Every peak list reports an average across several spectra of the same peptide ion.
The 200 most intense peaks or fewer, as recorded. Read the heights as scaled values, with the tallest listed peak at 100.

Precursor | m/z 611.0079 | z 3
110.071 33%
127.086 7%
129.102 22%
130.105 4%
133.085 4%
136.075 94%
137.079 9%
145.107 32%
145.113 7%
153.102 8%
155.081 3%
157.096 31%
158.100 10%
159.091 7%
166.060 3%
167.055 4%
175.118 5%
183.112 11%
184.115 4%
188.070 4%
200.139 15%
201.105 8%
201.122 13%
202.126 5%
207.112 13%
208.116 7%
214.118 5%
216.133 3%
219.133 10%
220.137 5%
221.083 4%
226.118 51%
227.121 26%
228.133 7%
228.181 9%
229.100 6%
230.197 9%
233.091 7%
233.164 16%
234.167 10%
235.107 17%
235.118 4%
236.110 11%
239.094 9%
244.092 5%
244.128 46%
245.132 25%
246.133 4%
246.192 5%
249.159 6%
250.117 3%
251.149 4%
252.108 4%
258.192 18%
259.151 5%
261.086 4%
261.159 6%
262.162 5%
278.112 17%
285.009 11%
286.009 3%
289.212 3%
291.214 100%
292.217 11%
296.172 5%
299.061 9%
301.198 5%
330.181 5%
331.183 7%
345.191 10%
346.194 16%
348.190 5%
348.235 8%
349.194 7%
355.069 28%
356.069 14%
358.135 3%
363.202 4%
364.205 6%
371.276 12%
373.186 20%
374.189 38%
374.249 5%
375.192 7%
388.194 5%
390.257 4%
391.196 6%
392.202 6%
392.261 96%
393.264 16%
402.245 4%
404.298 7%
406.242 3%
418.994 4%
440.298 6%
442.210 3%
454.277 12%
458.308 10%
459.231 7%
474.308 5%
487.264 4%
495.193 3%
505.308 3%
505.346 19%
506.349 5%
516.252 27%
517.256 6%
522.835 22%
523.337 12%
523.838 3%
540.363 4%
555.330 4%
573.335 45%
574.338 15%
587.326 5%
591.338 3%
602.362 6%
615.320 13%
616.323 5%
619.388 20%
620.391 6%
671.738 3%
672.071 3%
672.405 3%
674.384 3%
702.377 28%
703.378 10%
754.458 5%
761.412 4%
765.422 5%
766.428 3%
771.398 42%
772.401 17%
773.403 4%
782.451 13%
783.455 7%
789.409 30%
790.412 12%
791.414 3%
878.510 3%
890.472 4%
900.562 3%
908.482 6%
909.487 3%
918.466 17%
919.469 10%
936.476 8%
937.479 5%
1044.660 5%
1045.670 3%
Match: [iTRAQ4plex]-ILSDESFIYNITK[iTRAQ4plex]
How sure: 99%
Elemental formula: C79[13C]6H135N17[15N]2O25
Calculated monoisotopic mass: 1830.0019 Da
Bonds covered: 12 of 12
Marked peaks:
- y1, 291.214
- y2, 392.261
- y3, 505.346
- y4, 619.388
- y5, 782.451
- b1, 258.192
- b2, 371.276
- b3, 458.308
- b4, 573.335
- b5, 702.377
- b6, 789.409
- b7, 936.476
- y2-H2O, 374.249
- y4-NH3, 602.362
- y5-NH3, 765.422
- y6-NH3, 878.510
- b3-H2O, 440.298
- b4-H2O, 555.330
- b6-H2O, 771.398
- b7-H2O, 918.466
- a1, 230.197
- a5, 674.384
- a6, 761.412
- a7, 908.482
- internal LS-H2O, 183.112
- internal NI-CO, 200.139
- internal LS, 201.122
- internal SF-CO, 207.112
- internal NI, 228.133
- internal FI-CO, 233.164
- internal SF, 235.107
- internal YN-CO, 250.117
- internal FI, 261.159
- internal YN, 278.112
- internal SFI-H2O, 330.181
- internal SFI, 348.190
- internal IYN, 391.196
- imm Y, 136.075
- intact tag, 145.107
- imm Y M+1, 137.079
- internal LS-H2O M+1, 184.115
- y1 M+1, 292.217
- y2 M+1, 393.264
- y3 M+1, 506.349
- b4 M+1, 574.338
- y4 M+1, 620.391
- b5 M+1, 703.378
- y5-NH3 M+1, 766.428
- b6-H2O M+1, 772.401
- b6-H2O M+2, 773.403
- y5 M+1, 783.455
- b6 M+1, 790.412
- b6 M+2, 791.414
- a7 M+1, 909.487
- b7-H2O M+1, 919.469
- b7 M+1, 937.479

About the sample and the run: Species: Plasmodium falciparum. Fragmentation | HCD.